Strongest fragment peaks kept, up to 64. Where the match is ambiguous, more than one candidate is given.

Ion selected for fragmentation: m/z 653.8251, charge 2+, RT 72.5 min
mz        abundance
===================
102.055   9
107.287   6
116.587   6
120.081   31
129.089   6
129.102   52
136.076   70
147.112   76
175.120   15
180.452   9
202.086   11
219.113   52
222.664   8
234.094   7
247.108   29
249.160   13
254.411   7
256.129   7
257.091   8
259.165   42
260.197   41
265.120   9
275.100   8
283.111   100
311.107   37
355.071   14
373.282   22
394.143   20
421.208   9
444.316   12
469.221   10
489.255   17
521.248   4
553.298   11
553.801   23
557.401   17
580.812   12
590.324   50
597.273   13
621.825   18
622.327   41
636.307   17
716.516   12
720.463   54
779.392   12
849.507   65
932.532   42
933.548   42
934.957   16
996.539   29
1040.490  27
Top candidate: M[Oxidation]YM[Oxidation]EYLALIK (almost certain, 99%)
Share of listed intensity explained: 51% | Bond coverage: 8 of 9 | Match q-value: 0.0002 | Neutral mass: 1305.636 Da | Order not fixed by the main ion series: M1-Y2
Assigned peaks: {"immonium E": 102.06, "y1-H2O": 129.10, "immonium Y": 136.08, "y1": 147.11, "b2-CH4SO": 247.11, "y2": 260.20, "a2": 283.11, "b2": 311.11, "y3": 373.28, "b3-CH4SO": 394.14, "y4": 444.32, "y5": 557.40, "precursor-CH4SO(2+)": 621.83, "y6": 720.46, "y7": 849.51, "y8": 996.54}

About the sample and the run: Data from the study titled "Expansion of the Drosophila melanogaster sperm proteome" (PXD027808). This one is from Drosophila melanogaster. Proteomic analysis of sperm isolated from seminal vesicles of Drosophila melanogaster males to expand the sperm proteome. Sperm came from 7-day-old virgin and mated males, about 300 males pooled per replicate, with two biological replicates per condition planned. Recorded for this sample: strain: w1118; material: sperm from seminal vesicles; time: 7 days old; medium: cornmeal medium. Protease used: trypsin. Acquisition was done on Q Exactive.